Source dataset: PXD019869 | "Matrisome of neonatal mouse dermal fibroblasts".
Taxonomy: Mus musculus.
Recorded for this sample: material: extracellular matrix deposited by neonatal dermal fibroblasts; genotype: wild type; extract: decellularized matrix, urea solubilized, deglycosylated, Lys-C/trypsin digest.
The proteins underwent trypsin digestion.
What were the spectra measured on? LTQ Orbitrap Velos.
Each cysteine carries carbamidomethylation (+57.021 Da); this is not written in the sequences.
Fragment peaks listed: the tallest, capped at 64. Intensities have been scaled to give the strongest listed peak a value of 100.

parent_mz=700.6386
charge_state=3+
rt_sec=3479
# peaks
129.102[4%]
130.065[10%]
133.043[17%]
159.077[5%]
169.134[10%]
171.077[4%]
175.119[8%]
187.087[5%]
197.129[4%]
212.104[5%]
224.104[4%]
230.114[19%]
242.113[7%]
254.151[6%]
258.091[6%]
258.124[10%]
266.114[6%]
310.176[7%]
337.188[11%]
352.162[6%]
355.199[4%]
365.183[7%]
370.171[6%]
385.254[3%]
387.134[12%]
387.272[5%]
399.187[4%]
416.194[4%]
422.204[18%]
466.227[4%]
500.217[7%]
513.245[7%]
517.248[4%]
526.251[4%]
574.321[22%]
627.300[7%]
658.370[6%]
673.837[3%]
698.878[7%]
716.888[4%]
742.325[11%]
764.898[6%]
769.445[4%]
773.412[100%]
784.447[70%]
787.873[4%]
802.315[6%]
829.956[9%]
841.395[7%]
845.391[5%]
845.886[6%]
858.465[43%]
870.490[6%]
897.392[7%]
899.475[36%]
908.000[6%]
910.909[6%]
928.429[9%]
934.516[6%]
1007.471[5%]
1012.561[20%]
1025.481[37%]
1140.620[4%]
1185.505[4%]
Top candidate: AWGTPCELCPSVN(deam)TSEYK, 0.99
Mods: deamidation on N13
Monoisotopic mass: 2098.8976 Da
Precursor mass error: -1.7 ppm
Share of listed intensity explained: 20%
Bonds covered: 12 of 17
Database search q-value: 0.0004
Protein's organism: Mus musculus
Precursor neutral mass: 2098.894 Da
Order not fixed by the main ion series: A1-W2, G3-T4, C6-E7, S15-E16, Y17-K18
Assignments: {"y2": 310.176, "y4": 526.251, "y5": 627.300, "y6": 742.325, "y7": 841.395, "y8": 928.429, "y9": 1025.481, "y10": 1185.505, "b2": 258.124, "b4": 416.194, "b5": 513.245, "b7": 802.315, "y1-H2O": 129.102, "y9-H2O": 1007.471, "b8-H2O": 897.392, "imm(C(cam))": 133.043}